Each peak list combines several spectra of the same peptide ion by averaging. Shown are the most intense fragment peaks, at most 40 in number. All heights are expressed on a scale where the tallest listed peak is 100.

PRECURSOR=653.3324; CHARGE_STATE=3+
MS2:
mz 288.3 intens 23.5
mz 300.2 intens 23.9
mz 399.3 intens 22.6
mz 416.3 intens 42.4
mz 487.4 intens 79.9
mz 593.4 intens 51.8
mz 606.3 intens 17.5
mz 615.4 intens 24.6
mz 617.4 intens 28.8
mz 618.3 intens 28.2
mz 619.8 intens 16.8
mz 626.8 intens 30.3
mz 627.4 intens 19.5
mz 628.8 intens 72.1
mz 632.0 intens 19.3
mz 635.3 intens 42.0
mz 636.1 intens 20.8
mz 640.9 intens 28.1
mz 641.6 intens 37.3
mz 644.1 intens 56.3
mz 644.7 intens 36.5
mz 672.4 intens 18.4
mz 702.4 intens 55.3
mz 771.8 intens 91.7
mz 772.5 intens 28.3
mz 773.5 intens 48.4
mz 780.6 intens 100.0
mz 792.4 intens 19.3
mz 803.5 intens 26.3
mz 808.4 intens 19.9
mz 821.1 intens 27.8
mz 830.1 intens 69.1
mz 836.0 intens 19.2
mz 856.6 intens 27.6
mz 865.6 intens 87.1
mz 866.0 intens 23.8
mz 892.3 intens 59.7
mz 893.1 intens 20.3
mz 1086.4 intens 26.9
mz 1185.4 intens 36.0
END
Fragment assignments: 288.3 (y2 +LR), 416.3 (y3 +Q), 615.4 (y5 +QA), 702.4 (y6 +S), 773.5 (y7 +A), 780.6 (y14++), 830.1 (y15++ +V), 865.6 (y16++ +A), 300.2 (b3 +DLA), 1086.4 (b10), 1185.4 (b11 +V), 593.4 (b11++), 628.8 (b12++ +A), 672.4 (b13++ +S), 771.8 (b15++ +QA), 836.0 (b16++ +Q), 892.3 (b17++ +L), 821.1 (y15-H2O++), 856.6 (y16-H2O++), 619.8 (b12-H2O++), 399.3 (b4 or y3-NH3), 487.4 (y4 or b9++)
Putative IDs:
1. DLAVENDSELVASQAQLR | high
Explained intensity: 67%
Cleavages seen: 10 of 17
Species: Schizosaccharomyces pombe
Order taken from the database: D1-L2, E5-L10, Q14-A15

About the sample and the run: This one is from Schizosaccharomyces pombe. The fragments were produced by CID. MS2 resolution: low (0.5 m/z tolerance).